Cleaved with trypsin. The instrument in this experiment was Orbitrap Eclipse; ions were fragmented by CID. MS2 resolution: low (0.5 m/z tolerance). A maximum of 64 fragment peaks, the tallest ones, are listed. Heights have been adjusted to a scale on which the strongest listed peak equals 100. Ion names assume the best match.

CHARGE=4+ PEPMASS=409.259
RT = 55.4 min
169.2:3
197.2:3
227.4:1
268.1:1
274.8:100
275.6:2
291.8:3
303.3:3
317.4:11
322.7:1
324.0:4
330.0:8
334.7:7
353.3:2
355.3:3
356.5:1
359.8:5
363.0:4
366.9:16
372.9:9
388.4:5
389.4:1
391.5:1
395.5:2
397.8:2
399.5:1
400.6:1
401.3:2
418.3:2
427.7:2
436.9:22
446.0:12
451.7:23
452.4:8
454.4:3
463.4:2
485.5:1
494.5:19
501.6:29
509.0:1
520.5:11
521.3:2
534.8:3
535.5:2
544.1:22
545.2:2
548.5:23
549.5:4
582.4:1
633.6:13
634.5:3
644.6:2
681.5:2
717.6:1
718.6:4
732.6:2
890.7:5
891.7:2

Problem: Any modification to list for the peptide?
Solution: Yes. The peptide carries the following: a TMTpro tag on the N-terminus and a TMTpro tag on K11.

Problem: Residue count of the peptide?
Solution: A total of 11 residues.

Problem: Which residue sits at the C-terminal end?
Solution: Lysine, written K.

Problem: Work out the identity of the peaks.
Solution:
y2^2 274.8
b4^2 317.4
b5^2 366.9
y4^2 372.9
b7-18^2 436.9
b7^2 446.0
b8^2 494.5
y7^2 501.6
b3 520.5
b3 isotope 521.3
b9^2 544.1
y2 548.5
y2 isotope 549.5
b4 633.6
b4 isotope 634.5
b5 732.6
b7 890.7
b7 isotope 891.7

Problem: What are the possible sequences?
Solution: [TMTpro]-GTGIVSAPVPK[TMTpro] (confidence 99%)

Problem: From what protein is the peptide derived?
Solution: Small ribosomal subunit protein uS5 (RPS2, P15880), residues 201 to 211.

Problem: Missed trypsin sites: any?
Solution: The peptide contains none.

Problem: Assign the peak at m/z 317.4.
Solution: m/z 317.4 is assigned as b4^2, that is, the first 4 residues (GTGI), charge 2+.